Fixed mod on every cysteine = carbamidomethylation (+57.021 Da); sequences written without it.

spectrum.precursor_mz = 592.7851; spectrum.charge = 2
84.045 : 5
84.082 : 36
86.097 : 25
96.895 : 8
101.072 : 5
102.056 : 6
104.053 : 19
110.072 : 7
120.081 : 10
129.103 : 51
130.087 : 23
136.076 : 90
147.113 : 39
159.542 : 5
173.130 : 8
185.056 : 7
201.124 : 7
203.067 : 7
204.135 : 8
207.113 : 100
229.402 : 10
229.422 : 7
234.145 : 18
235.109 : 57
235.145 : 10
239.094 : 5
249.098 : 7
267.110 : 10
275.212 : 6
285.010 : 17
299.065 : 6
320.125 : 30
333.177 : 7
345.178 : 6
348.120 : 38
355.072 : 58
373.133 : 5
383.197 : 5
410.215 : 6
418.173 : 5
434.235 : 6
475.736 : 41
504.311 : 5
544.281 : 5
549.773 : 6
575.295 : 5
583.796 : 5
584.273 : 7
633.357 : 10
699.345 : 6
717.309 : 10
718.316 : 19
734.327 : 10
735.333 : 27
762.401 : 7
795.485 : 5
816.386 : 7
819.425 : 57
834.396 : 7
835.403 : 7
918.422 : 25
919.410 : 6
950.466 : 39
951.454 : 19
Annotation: 84.045 (E-H2O immonium), 84.082 (K-NH3 immonium), 101.072 (Q immonium), 102.056 (E immonium), 104.053 (M immonium), 120.081 (F immonium), 129.103 (y1-H2O), 130.087 (y1-NH3), 147.113 (y1), 207.113 (a2), 235.109 (b2), 275.212 (y2), 410.215 (y7++), 475.736 (y8++), 504.311 (y4), 584.273 (prec-NH3++), 633.357 (y5), 762.401 (y6), 819.425 (y7), 950.466 (y8)
Possible identities:
  SFMGEETQKK: 0.99
Calculated mass: 1183.5543 Da
Precursor mass error: +1.1 ppm
Intensity explained: 47%
Cleavages seen: 7 of 9
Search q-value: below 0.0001
Neutral mass: 1183.556 Da
Order taken from the database: S1-F2, T7-Q8

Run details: Taxonomy: Mus musculus. Recorded for this sample: material: primary hepatocytes; genotype: liver-specific Cluh knockout. The sample was digested using trypsin. MS instrument: Q Exactive | fragmentation: HCD.